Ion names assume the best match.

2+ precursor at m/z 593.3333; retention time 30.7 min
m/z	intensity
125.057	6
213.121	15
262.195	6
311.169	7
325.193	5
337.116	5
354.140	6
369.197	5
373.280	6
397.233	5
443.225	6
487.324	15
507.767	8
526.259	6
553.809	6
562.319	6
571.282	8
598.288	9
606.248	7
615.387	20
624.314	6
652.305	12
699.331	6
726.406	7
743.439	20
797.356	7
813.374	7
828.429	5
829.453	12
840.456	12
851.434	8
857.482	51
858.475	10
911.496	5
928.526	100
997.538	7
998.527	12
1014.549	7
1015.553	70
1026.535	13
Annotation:
  373.28 y3 +ILK
  487.32 y4 +N
  615.39 y5 +Q
  743.44 y6 +Q
  857.48 y7 +N
  928.53 y8 +A
  1015.55 y9 +S
  443.23 b4
  571.28 b5 +Q
  726.41 y6-NH3
  840.46 y7-NH3
  911.50 y8-NH3
  997.54 y9-H2O
  998.53 y9-NH3
  311.17 b3-H2O
Leading candidate: [+57.0215]-LSANQQNILK
How sure: fairly confident
Formula: C50H88N16O17; Bonds covered: 7 of 9; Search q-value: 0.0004; Source protein: Transmembrane protein 33 (TMEM33, P57088); Observed mass: 1184.652 Da; Stretches of unproven order: I8-K10

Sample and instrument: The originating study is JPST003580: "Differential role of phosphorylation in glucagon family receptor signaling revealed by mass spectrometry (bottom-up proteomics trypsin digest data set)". Organism: Homo sapiens. Sample conditions: strain: FreeStyle 293-F; material: cells; treatment: biotinylated GCGR antagonist; dose: 1 µM; time: 10 min. Proteolytic enzyme: trypsin.